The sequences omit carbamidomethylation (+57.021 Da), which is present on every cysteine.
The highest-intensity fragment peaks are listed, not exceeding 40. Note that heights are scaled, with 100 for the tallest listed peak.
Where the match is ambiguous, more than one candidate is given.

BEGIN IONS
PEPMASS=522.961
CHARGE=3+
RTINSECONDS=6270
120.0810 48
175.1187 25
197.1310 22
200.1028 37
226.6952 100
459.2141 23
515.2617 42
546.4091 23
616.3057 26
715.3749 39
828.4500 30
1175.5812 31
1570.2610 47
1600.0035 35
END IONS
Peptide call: AQLPVMVIVTPQDR
Estimated probability: 90%
Modified residues: none | Share of listed intensity explained: 38% | Backbone bonds with an ion: 6 of 13 | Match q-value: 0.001 | Protein's organism: Homo sapiens | Observed mass: 1565.861 Da
Annotated peaks: y4 (515.2617), y6 (715.3749), b2 (200.1028), y7 (828.4500), y5 (616.3057), y1 (175.1187)

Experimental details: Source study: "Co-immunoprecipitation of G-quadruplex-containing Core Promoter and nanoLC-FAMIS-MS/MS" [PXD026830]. Source organism: Homo sapiens. The enzyme used for digestion was trypsin. Spectra from Orbitrap Exploris 480, fragmentation method HCD.